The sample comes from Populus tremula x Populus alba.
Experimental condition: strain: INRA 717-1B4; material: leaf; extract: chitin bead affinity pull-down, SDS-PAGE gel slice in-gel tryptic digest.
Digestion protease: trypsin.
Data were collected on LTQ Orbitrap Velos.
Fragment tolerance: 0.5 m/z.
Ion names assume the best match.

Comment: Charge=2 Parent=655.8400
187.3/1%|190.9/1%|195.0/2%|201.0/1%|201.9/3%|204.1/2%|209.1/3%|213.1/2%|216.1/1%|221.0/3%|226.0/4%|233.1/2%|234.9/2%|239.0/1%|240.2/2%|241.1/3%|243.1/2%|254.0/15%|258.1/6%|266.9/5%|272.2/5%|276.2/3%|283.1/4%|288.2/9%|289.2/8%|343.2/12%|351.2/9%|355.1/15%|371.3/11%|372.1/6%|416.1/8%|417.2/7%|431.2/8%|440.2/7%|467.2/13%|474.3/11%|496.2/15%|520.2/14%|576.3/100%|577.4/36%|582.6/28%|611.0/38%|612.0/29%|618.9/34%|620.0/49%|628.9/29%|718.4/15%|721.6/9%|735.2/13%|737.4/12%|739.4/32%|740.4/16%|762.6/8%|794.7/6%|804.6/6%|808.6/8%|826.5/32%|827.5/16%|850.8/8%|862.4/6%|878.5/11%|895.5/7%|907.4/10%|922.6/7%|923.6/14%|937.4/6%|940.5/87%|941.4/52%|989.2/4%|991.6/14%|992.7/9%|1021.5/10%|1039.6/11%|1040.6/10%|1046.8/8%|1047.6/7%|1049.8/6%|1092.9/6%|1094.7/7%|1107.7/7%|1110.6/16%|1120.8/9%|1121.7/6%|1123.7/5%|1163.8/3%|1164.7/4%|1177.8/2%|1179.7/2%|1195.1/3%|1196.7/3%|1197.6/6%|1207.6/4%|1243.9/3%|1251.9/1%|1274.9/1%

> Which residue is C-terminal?
That is lysine (K).

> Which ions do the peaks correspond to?
y2 (204.1); b3-H2O (254.0); b3 (272.2); a4 (343.2); y3 (351.2); b4 (371.3); b5-H2O (467.2); y9++ (520.2); y5 (576.3); y5 isotope (577.4); b7-NH3 (718.4); b7 (735.2); y6 (739.4); y6 isotope (740.4); y7 (826.5); y7 isotope (827.5); y8 (940.5); y8 isotope (941.4); y9-H2O (1021.5); y9 (1039.6); b10 (1107.7); y10 (1110.6); b11 (1164.7); y11 (1197.6)

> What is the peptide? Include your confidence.
1. LSAVNSYPQFGK, very high, 99%

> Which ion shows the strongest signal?
The annotation at m/z 576.3 is y5, which stands for the last 5 residues (PQFGK), charge 1+.